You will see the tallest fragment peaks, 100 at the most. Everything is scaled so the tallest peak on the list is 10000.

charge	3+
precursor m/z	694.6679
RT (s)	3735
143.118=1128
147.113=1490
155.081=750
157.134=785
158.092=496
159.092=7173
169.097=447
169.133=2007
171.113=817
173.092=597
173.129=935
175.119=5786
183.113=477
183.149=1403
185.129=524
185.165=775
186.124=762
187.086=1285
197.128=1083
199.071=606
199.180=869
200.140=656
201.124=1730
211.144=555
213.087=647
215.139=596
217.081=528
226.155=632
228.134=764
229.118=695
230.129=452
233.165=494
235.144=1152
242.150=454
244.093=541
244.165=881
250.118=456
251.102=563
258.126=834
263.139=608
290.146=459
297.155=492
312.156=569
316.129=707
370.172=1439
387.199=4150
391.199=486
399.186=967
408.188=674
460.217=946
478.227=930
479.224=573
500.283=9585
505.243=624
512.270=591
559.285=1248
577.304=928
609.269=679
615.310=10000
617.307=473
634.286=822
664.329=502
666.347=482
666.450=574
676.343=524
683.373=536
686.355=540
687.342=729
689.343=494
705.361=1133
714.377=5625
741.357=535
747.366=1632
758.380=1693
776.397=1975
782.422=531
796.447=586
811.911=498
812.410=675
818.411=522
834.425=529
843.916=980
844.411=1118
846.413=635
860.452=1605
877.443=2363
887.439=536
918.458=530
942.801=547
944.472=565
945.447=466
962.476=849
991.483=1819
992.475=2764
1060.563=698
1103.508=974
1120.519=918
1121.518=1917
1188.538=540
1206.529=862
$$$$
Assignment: EGKYVQAWENYVDLPDR
Assignment confidence: 99%
Competing matches: nothing close
Modified residues: none; Calculated monoisotopic mass: 2080.9854 Da; Precursor mass error: -1.7 ppm; Intensity explained: 62%; Bonds covered: 13 of 16; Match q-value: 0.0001; Residues the ladder does not order: E1-Y4
Assigned peaks: y1-NH3 (158.092), imm. W (159.092), y1 (175.119), internal LP-CO (183.149), internal GK (186.124), internal VQ-CO (200.140), internal DL-CO (201.124), internal LP (211.144), internal PD (213.087), internal VQ (228.134), internal DL (229.118), internal AW-CO (230.129), internal YV-CO (235.144), internal EN (244.093), internal AW (258.126), internal YV (263.139), y2 (290.146), b3-H2O (297.155), internal WE (316.129), y3-NH3 (370.172), y3 (387.199), internal YVQ (391.199), b4-H2O (460.217), b4 (478.227), y4 (500.283), b5-H2O (559.285), b5 (577.304), y5 (615.310), b6-H2O (687.342), b6 (705.361), y6 (714.377), b7-H2O (758.380), b7 (776.397), y7 (877.443), b8-H2O (944.472), b8-NH3 (945.447), b8 (962.476), y8 (991.483), y9-NH3 (1103.508), y9 (1120.519), b10-NH3 (1188.538)

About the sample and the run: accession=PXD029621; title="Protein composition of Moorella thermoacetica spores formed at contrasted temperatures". Derived from Moorella thermoacetica ATCC 39073. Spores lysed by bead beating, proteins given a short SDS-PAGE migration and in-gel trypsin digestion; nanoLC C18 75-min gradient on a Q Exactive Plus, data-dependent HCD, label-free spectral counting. Sample conditions: strain: ATCC 39073; material: spores; treatment: sporulation at 55 °C; medium: meat liver agar; extract: total spore protein extract. Protease used: trypsin. The peptide ions were fragmented by HCD; the mass spectrometer was Exactive Plus.